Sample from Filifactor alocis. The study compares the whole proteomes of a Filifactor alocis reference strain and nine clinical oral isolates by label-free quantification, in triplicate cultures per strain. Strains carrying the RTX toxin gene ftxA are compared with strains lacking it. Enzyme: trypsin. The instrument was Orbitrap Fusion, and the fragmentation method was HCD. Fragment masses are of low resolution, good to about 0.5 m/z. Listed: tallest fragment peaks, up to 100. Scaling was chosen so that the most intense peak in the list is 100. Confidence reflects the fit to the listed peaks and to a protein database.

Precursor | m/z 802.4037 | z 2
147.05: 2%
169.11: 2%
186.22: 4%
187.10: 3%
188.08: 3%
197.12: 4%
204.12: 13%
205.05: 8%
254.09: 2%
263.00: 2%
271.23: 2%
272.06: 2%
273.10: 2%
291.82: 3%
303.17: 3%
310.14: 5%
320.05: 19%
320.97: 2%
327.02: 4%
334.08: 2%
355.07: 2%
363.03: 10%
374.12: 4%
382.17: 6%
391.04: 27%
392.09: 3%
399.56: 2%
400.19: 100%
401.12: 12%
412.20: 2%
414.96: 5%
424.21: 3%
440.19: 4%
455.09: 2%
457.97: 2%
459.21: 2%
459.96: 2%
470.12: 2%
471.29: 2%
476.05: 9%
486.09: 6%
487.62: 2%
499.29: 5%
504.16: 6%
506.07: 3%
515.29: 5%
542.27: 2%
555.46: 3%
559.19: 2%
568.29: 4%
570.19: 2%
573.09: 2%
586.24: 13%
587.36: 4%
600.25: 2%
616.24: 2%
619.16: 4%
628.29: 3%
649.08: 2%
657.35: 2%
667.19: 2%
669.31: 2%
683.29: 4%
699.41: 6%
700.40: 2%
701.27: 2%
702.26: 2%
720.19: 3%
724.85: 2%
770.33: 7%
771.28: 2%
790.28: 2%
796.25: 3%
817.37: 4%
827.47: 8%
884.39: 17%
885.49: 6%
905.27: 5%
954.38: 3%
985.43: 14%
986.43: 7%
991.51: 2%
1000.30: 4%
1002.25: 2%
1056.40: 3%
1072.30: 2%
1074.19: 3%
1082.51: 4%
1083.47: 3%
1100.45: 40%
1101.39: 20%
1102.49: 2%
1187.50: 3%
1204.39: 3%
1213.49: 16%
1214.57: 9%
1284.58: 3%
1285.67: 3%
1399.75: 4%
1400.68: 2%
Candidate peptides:
1) GM[Oxidation]DAIDTGGAISVPVGK - 99%
Chemical formula: C67H114N18O25S
Monoisotopic mass: 1602.7923 Da
Bond coverage: 15 of 16
Protein match: ATP synthase subunit beta (atpD, D6GTR0)
Position in protein: 69-85
Neutral mass: 1602.793 Da
Order taken from the database: G1-M2
Marked peaks:
mz,ion
147.05,y1
204.12,y2
303.17,y3
320.05,b3
363.03,a4
382.17,y4-H2O
391.04,b4
392.09,b4 13C
400.19,y4
401.12,y4 13C
476.05,a5
486.09,b5-H2O
499.29,y5
504.16,b5
568.29,y6-H2O
586.24,y6
587.36,y6 13C
619.16,b6
699.41,y7
720.19,b7
770.33,y8
771.28,y8 13C
827.47,y9
884.39,y10
885.49,y10 13C
905.27,b10
985.43,y11
986.43,y11 13C
1000.30,b11-H2O
1082.51,y12-H2O
1100.45,y12
1101.39,y12 13C
1204.39,b13
1213.49,y13
1214.57,y13 13C
1399.75,y15